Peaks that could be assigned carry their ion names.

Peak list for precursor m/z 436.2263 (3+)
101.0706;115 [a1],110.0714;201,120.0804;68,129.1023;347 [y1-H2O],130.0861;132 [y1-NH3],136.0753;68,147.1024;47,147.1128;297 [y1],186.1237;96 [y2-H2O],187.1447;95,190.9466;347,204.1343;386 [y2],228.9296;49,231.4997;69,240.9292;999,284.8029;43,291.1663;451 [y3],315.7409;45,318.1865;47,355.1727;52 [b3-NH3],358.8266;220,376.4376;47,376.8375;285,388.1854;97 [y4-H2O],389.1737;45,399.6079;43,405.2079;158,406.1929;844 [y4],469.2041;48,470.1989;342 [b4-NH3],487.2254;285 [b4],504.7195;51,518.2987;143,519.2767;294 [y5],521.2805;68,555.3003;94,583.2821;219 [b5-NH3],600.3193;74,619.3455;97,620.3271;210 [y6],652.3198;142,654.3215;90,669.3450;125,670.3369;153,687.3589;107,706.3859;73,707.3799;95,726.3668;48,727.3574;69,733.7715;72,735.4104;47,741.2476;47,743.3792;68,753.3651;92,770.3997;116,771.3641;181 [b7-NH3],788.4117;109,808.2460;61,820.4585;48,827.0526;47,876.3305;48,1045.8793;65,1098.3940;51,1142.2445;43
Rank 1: QSRDISTLN[+0.9840]SGK
Conf.: fairly high
Alternative assignments: nothing close
PTMs: deamidation on N9 | Monoisotopic mass: 1305.6525 Da | Mass error: +3.5 ppm | Matched intensity: 45% | Bond coverage: 7 of 11 | Source protein: Dolichyl-diphosphooligosaccharide--protein glycosyltransferase subunit 1 (RPN1, P04843) | Protein positions: 505-516 | Measured neutral mass: 1305.657 Da | Residues whose order the peaks leave open: Q1-D4, I5-S6

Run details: Organism(s): Homo sapiens. Proteins were subjected to digestion with trypsin. Acquired with HCD fragmentation.